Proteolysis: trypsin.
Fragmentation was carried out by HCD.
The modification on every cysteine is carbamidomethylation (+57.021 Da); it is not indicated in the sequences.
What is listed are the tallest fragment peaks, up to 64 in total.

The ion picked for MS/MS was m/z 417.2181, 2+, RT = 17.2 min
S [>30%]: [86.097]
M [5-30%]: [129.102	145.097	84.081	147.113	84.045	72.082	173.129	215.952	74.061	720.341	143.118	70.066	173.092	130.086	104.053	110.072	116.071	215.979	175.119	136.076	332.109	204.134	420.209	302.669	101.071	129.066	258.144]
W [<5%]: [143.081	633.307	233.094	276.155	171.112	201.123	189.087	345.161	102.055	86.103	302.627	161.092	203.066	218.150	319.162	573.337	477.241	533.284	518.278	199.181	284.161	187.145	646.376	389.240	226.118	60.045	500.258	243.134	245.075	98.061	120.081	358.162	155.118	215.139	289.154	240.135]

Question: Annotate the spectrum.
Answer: 147.113 (y1 +K); 276.155 (y2 +E); 389.240 (y3 +L); 518.278 (y4 +E); 633.307 (y5 +D); 720.341 (y6 +S); 201.123 (b2 +LS); 129.102 (y1-H2O); 130.086 (y1-NH3); 258.144 (y2-H2O); 173.129 (a2); 332.109 (internal SDE); 358.162 (internal DEL); 60.045 (Imm-S); 84.045 (Imm-E-H2O); 84.081 (Imm-K-NH3); 86.097 (Imm-L/I); 102.055 (Imm-E)

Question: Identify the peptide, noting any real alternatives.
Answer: LSDELEK
Assignment confidence: 99%

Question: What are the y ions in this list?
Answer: y1, y2, y3, y4, y5 and y6.

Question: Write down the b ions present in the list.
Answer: b2.

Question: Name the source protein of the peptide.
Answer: serine--tRNA ligase (EmuJ_001197300, A0A068XUU2), residues 121 to 127.